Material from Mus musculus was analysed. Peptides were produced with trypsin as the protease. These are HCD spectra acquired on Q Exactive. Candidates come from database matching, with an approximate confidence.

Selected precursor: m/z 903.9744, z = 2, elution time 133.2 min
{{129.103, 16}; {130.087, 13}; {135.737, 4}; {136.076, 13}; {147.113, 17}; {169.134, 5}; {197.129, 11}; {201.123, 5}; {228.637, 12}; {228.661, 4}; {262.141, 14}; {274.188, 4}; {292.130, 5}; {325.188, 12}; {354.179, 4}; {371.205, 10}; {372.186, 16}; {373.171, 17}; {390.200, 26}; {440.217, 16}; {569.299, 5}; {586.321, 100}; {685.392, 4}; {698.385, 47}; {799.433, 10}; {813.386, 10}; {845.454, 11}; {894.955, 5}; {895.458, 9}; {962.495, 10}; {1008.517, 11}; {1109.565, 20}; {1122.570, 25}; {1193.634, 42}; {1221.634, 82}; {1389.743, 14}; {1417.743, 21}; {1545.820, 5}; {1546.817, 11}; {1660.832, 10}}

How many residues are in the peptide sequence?
15 residues in total.

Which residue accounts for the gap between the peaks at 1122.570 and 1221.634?
Spacing 99.064 -> valine (V), residue mass 99.068.

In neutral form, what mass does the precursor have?
In daltons, 1805.934, from (m/z − 1.00728) × 2.

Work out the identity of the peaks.
147.113 (y1) | 262.141 (y2) | 390.200 (y3) | 586.321 (y5) | 685.392 (y6) | 799.433 (y7) | 962.495 (y8) | 1109.565 (y9) | 371.205 (b3) | 698.385 (b6) | 845.454 (b7) | 1008.517 (b8) | 1122.570 (b9) | 1221.634 (b10) | 1417.743 (b12) | 1545.820 (b13) | 1660.832 (b14) | 129.103 (y1-H2O) | 130.087 (y1-NH3) | 372.186 (y3-H2O) | 373.171 (y3-NH3) | 569.299 (y5-NH3) | 354.179 (b3-NH3) | 1193.634 (a10) | 895.458 (p-NH3++) | 169.134 (int. VP-CO) | 197.129 (int. VP) | 325.188 (int. PVQ) | 440.217 (int. PVQD) | 136.076 (Y immonium)

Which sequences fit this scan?
  VRDVLDFYNVPVQDK	high, 99%

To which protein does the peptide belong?
Large ribosomal subunit protein mL50 (Mrpl50, Q8VDT9), residues 124 to 138.

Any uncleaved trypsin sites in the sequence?
Cleavage did not occur after R2; the total is 1.

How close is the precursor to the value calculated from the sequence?
The error is +1.7 ppm relative to the theoretical m/z of 903.9729.